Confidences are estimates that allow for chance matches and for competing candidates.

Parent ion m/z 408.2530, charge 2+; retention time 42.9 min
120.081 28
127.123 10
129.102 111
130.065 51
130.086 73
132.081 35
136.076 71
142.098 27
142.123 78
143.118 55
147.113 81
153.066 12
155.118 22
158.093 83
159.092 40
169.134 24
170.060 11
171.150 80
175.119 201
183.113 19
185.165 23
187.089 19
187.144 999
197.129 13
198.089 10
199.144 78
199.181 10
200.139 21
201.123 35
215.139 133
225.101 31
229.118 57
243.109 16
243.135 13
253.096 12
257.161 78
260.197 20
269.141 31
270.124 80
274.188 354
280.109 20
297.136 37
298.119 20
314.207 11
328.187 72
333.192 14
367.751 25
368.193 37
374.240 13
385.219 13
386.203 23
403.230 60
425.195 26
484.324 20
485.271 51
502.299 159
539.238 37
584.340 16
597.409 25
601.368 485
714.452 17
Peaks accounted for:
175.119  y1 +R
274.188  y2 +V
403.230  y3 +E
502.299  y4 +V
601.368  y5 +V
714.452  y6 +I
215.139  b2 +TI
314.207  b3 +V
158.093  y1-NH3
257.161  y2-NH3
385.219  y3-H2O
386.203  y3-NH3
485.271  y4-NH3
584.340  y5-NH3
197.129  b2-H2O
187.144  a2
171.150  internal VV-CO
199.144  internal VV
201.123  internal VE-CO
229.118  internal VE
328.187  internal VVE
Suggested sequence: TIVVEVR
Estimated confidence: 99%
Runners-up: none in contention
PTMs: none | Molecular formula: C36H66N10O11 | Theoretical neutral mass: 814.4913 Da | Mass error: +0.2 ppm | Cleavages seen: 6 of 6 | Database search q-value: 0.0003 | Source protein: Small ribosomal subunit protein uS17 (rpsQ, Q73PM3) | Neutral mass: 814.491 Da | Residues whose order the peaks leave open: none

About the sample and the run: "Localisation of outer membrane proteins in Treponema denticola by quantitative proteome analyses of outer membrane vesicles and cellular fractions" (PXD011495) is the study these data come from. Taxon: Treponema denticola ATCC 35405. Sample details: strain: ATCC 35405. Proteolysis was carried out with trypsin. Instrument: Q Exactive; fragmentation: HCD.